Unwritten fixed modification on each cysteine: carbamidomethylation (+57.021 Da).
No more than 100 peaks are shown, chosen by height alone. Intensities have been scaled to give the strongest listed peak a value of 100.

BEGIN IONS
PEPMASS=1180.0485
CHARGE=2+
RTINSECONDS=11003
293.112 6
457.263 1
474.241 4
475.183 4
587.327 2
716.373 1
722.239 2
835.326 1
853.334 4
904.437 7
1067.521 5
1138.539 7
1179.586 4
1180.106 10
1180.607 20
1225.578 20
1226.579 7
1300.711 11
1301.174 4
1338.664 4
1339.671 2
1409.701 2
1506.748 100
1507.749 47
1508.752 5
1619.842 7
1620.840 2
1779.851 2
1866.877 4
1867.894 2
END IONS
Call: EAYESCLPALSAYSTELGQNR (confidence 0.99)
Modifications: only the fixed ones
Elemental formula: C100H155N27O37S
Theoretical neutral mass: 2358.0798 Da
Precursor error: +1.1 ppm
Share of listed intensity explained: 83%
Bonds covered: 13 of 20
From protein: oligopeptidase A (prlC, Q88RN3)
Species: Pseudomonas putida
Precursor neutral mass: 2358.082 Da
Peak labels: internal-YE (293.112), y4 (474.241), b4-H2O (475.183), y5 (587.327), y6 (716.373), b6-H2O (722.239), b7-H2O (835.326), b7 (853.334), y8 (904.437), y9 (1067.521), y10 (1138.539), y11 (1225.578), y11 13C (1226.579), y12 (1338.664), y12 13C (1339.671), y13 (1409.701), y14 (1506.748), y14 13C (1507.749), y14 13C2 (1508.752), y15 (1619.842), y15 13C (1620.840), y16 (1779.851), y17 (1866.877), y17 13C (1867.894)

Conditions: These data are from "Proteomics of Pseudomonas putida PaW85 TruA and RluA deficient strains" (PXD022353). Species of origin: Pseudomonas putida KT2440. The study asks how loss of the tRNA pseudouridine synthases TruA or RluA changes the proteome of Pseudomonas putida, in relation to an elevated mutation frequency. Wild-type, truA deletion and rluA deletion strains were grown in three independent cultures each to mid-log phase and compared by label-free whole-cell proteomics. Conditions of this sample: strain: PaW85 (KT2440 isogenic); material: whole cells; genotype: truA deletion; medium: M9 glucose + casamino acids; time: mid-log phase. enzyme=trypsin. MS used: LTQ Orbitrap XL.